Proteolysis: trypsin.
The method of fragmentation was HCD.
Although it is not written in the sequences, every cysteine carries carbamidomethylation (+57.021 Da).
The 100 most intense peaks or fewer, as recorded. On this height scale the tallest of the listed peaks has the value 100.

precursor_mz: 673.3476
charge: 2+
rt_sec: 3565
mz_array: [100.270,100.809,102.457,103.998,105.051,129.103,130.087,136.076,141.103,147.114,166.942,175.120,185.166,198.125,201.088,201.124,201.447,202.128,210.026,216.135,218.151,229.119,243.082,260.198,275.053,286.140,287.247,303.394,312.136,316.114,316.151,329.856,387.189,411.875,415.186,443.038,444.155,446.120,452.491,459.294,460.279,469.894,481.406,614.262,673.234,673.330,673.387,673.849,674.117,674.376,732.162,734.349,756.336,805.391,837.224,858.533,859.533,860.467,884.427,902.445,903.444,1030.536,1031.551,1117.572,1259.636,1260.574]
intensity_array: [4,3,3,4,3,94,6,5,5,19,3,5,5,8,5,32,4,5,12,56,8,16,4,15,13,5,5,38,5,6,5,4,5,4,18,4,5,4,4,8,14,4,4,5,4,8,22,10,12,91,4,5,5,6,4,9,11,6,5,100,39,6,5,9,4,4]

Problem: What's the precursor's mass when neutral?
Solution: 1344.681 Da, where the mass equals 2 times (m/z − 1.00728).

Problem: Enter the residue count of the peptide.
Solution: The peptide is 13 residues long.

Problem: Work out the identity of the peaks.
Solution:
m/z 129.103: y1-18
m/z 130.087: y1-17
m/z 147.114: y1
m/z 201.124: a2
m/z 202.128: a2 iso1
m/z 218.151: y2
m/z 229.119: b2
m/z 286.140: int(DGL)
m/z 316.151: b3
m/z 444.155: int(PACD)
m/z 459.294: y5
m/z 614.262: int(PACDGL)
m/z 734.349: y7
m/z 805.391: y8
m/z 884.427: y9-18
m/z 902.445: y9
m/z 903.444: y9 iso1
m/z 1030.536: y10
m/z 1117.572: y11

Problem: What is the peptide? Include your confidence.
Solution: DISKPACDGLAAK
Confidence in the match: confident, 99%